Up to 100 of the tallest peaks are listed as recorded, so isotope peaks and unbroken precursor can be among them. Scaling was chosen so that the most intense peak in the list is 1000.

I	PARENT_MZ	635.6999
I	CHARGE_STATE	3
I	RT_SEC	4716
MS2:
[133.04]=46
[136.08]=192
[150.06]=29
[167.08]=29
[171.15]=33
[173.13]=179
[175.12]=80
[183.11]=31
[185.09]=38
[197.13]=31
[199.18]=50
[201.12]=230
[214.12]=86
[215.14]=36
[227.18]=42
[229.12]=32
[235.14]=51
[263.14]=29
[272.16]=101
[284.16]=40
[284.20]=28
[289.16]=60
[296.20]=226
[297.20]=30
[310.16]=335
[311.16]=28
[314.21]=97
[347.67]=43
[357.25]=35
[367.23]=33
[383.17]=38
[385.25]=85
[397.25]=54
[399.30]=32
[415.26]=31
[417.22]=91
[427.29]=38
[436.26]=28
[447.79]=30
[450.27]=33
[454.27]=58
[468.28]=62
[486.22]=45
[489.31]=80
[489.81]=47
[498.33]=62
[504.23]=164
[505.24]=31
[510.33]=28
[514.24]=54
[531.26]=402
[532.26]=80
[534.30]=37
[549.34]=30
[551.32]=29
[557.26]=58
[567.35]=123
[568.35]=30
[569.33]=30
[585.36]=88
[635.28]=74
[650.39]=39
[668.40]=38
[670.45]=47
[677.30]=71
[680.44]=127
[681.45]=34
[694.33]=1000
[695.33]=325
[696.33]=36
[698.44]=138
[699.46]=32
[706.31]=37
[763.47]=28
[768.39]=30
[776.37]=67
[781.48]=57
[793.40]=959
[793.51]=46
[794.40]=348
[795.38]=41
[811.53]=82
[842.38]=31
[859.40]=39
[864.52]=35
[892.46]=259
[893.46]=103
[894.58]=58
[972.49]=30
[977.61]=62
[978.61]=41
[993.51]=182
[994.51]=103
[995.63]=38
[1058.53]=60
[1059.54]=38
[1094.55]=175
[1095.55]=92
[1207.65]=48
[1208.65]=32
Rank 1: LSLLTGLLTTVVYNQNR (99%)
Mods: none; Calculated mass: 1904.0731 Da; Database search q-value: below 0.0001; Species: Photorhabdus laumondii
Peak labels: Imm-Y at 136.08; a2 at 173.13; y1 at 175.12; b2-H2O at 183.11; int LT-H2O at 197.13; int LL-CO at 199.18; b2 at 201.12; int LT at 215.14; int LL at 227.18; int VY-CO at 235.14; int VY at 263.14; int LTG at 272.16; int GLL at 284.20; y2 at 289.16; b3-H2O at 296.20; b3-H2O isotope at 297.20; b3 at 314.21; y5++ at 347.67; int LLTG at 385.25; a4 at 399.30; int SLLT at 415.26; y3 at 417.22; b4 at 427.29; int VYNQ at 505.24; b5-H2O at 510.33; y4-NH3 at 514.24; y4 at 531.26; y4 isotope at 532.26; b6-H2O at 567.35; b6-H2O isotope at 568.35; b6 at 585.36; a7 at 670.45; y5-NH3 at 677.30; b7-H2O at 680.44; b7-H2O isotope at 681.45; y5 at 694.33; y5 isotope at 695.33; y5 2nd isotope at 696.33; b7 at 698.44; y6-NH3 at 776.37; y6 at 793.40; y6 isotope at 794.40; b8 at 811.53; y7 at 892.46; y7 isotope at 893.46; y8 at 993.51; y8 isotope at 994.51; y9 at 1094.55; y9 isotope at 1095.55; y10 at 1207.65; y10 isotope at 1208.65

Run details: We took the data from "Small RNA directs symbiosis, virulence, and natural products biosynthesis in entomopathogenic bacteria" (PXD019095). organism=Photorhabdus laumondii. Digest: trypsin. These spectra were measured on Q Exactive.